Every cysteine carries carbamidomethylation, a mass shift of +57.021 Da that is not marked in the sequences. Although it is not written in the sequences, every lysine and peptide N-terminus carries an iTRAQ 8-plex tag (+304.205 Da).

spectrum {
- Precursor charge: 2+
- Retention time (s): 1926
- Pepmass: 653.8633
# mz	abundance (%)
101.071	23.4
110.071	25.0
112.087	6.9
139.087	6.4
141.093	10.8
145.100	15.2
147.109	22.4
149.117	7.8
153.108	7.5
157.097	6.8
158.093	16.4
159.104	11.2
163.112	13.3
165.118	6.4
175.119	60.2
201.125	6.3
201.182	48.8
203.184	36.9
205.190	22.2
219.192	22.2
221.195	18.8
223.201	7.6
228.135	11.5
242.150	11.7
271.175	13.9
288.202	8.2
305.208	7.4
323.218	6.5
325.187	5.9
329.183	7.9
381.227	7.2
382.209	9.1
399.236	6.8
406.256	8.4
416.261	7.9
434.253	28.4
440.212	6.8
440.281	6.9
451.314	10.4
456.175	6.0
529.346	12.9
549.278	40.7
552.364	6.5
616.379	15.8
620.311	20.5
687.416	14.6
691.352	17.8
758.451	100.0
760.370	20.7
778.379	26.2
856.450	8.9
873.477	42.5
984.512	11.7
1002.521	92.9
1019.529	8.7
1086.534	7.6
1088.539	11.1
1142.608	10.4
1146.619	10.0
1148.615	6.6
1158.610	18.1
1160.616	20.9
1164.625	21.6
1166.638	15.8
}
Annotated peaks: {"immonium Q": 101.07, "immonium R-NH3": 112.09, "y1-NH3": 158.09, "y1": 175.12, "int. SL": 201.13, "int. LQ": 242.15, "y2-NH3": 271.18, "y2": 288.20, "int. SLQ": 329.18, "y3-NH3": 399.24, "a1": 406.26, "y3": 416.26, "b1": 434.25, "y4": 529.35, "b2": 549.28, "y5": 616.38, "b3": 620.31, "y6": 687.42, "b4": 691.35, "y7": 758.45, "b5-H2O": 760.37, "b5": 778.38, "y8-NH3": 856.45, "y8": 873.48, "b7": 1019.53}
Peptide call: EDAASLQIR [0.99]
Error: -5.7 ppm
Intensity explained: 47%
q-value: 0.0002

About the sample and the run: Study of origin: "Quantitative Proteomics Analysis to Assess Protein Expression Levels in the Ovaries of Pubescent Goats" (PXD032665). Organism: Capra hircus. Sample details: strain: Anhui white goat; material: ovary; itraq mix: prepubertal and pubertal ovaries. Cleavage enzyme: trypsin. The data come from Q Exactive HF.